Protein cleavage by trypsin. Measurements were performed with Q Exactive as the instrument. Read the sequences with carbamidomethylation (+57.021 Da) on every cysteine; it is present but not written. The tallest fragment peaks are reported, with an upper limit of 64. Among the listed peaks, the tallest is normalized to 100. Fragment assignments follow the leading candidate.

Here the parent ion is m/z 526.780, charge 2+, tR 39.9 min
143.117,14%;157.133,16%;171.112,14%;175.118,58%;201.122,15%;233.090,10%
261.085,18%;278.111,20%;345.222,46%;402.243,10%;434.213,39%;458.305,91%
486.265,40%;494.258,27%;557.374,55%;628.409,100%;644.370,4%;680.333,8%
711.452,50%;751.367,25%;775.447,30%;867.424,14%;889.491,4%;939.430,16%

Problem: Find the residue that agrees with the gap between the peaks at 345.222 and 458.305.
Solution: The distance between the peaks is 113.083, which fits the residue mass of leucine or isoleucine (L/I), 113.084.

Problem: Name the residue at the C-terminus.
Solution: Arginine (R).

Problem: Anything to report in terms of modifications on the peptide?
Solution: Yes. On the peptide: oxidation on M3.

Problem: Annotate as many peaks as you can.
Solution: 175.118 is y1 +R; 345.222 is y3 +GL; 458.305 is y4 +L; 557.374 is y5 +V; 628.409 is y6 +A; 775.447 is y7 +M[+15.9949]; 889.491 is y8 +N; 278.111 is b2 +YN; 261.085 is b2-NH3; 143.117 is internal AV-CO; 171.112 is internal AV

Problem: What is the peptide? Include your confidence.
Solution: YNM[+15.9949]AVLGLR
Conf.: 99%
Close rivals: nothing close

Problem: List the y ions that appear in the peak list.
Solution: y1, y3, y4, y5, y6, y7 and y8.